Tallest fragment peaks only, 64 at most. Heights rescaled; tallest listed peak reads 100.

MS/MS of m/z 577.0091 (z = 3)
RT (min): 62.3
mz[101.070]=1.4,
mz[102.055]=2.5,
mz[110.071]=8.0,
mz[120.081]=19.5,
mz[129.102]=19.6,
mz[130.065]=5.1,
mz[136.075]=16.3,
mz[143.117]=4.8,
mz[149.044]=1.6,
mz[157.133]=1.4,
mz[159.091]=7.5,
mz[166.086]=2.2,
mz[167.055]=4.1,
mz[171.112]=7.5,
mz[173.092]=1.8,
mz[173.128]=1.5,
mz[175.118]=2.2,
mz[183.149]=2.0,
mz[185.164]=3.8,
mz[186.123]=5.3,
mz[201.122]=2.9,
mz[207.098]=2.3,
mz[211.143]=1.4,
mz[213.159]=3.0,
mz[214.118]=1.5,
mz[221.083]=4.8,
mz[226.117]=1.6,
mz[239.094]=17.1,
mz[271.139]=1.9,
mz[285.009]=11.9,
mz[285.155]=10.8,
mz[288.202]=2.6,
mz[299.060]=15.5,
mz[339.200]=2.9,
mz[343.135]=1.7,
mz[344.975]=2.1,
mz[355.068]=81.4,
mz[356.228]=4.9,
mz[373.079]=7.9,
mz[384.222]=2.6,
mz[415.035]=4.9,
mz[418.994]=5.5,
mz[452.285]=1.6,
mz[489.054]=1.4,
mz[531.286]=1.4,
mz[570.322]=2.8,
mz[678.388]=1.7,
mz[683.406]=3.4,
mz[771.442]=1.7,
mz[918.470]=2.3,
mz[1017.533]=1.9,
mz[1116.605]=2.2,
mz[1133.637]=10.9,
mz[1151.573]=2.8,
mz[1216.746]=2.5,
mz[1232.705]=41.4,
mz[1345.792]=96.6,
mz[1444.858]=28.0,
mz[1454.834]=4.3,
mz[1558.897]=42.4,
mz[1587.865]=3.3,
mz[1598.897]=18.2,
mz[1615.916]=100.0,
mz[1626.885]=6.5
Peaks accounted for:
102.055	imm E
120.081	imm F
143.117	a2
171.112	b2
185.164	internal VL-CO
186.123	internal NV-CO
213.159	internal VL
214.118	internal NV
271.139	internal GNV
285.155	b3
356.228	a4
384.222	b4
771.442	y14-NH3^2
918.470	y8-NH3
1116.605	y10-NH3
1133.637	y10
1232.705	y11
1345.792	y12
1444.858	y13
1558.897	y14
1598.897	y15-NH3
1615.916	y15
Match: LGNVLVVVLARRFGSE
Estimated probability: 90%
Other possibilities: nothing close
Elemental formula: C78H133N23O21; Monoisotopic mass: 1728.0046 Da; Error: +0.5 ppm; Matched intensity: 60%; Bond coverage: 6 of 15; Protein match: Hemoglobin fetal subunit beta (P02081); Species: Bos taurus

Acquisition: This sample is of Mus musculus origin. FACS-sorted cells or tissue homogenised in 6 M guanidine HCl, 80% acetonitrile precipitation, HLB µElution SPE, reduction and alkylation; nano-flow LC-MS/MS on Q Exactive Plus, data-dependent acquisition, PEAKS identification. No digest: the peptides were measured without adding a protease.